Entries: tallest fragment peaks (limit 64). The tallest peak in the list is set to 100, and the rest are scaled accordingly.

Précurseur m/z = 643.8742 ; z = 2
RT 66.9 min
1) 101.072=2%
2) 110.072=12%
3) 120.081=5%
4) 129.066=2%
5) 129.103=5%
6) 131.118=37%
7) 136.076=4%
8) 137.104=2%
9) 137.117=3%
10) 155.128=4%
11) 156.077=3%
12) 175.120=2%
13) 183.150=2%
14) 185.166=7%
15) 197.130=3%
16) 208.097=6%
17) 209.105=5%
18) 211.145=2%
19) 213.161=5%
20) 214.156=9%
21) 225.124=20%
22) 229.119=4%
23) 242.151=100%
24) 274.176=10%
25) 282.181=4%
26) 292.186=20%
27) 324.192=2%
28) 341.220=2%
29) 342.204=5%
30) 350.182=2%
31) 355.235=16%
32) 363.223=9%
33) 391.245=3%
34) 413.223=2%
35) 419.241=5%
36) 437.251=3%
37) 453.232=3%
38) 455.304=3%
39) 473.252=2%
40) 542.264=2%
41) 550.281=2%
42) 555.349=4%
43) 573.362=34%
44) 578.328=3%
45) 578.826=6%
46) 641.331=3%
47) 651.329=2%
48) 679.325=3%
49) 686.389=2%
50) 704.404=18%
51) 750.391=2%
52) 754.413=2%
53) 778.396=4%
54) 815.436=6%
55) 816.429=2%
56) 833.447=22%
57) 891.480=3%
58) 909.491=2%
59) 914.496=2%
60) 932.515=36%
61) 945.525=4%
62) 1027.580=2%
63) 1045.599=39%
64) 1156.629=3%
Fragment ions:
155.128 → y1+ +K[Label:13C(6)15N(2)]
292.186 → y2+ +H
363.223 → y3+ +A
573.362 → y5+ +PL
704.404 → y6+ +M
833.447 → y7+ +E
932.515 → y8+ +V
1045.599 → y9+ +I
242.151 → b2+ +LQ
355.235 → b3+ +I
137.117 → y1-H2O+
274.176 → y2-H2O+
815.436 → y7-H2O+
914.496 → y8-H2O+
1027.580 → y9-H2O+
1156.629 → y10-NH3+
578.328 → y10-H2O++
225.124 → b2-NH3+
214.156 → a2+
183.150 → internal PL-CO
185.166 → internal IV-CO
209.105 → internal AH
211.145 → internal PL
213.161 → internal IV
229.119 → internal VE
282.181 → internal PLA
324.192 → internal IVE-H2O
341.220 → internal QIV
342.204 → internal IVE
413.223 → internal MPLA
419.241 → internal PLAH
101.072 → Q immonium
110.072 → H immonium
Top hit: LQIVEMPLAHK[Label:13C(6)15N(2)] [0.99]
Modified residues: a heavy SILAC label on K11
Calculated mass: 1285.7308 Da
Matched intensity: 77%
Backbone bonds with an ion: 8 of 10
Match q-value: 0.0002
Protein's organism: Homo sapiens
Residues whose order the peaks leave open: L1-Q2, P7-L8

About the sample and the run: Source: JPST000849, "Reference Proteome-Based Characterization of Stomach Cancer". Sample: Homo sapiens. The digest was prepared with trypsin. Measured on Q Exactive (HCD).